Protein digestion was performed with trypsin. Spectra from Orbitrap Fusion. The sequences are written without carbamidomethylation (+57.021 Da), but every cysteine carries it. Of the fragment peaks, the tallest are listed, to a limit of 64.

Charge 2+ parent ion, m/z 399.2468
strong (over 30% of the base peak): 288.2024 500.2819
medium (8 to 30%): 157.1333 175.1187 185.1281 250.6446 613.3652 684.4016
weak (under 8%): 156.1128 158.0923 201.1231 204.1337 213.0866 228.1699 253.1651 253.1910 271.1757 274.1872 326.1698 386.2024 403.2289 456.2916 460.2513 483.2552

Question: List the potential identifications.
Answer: LAIPDLR, probability 99%

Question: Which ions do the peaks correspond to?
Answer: 288.2024 y2 | 500.2819 y4 | 185.1281 b2 | 157.1333 a2 | 175.1187 y1 | 684.4016 y6 | 613.3652 y5 | 250.6446 y4^2+ | 483.2552 y4-NH3 | 403.2289 y3 | 271.1757 y2-NH3 | 213.0866 internal-PD | 158.0923 y1-NH3 | 326.1698 internal-IPD | 386.2024 y3-NH3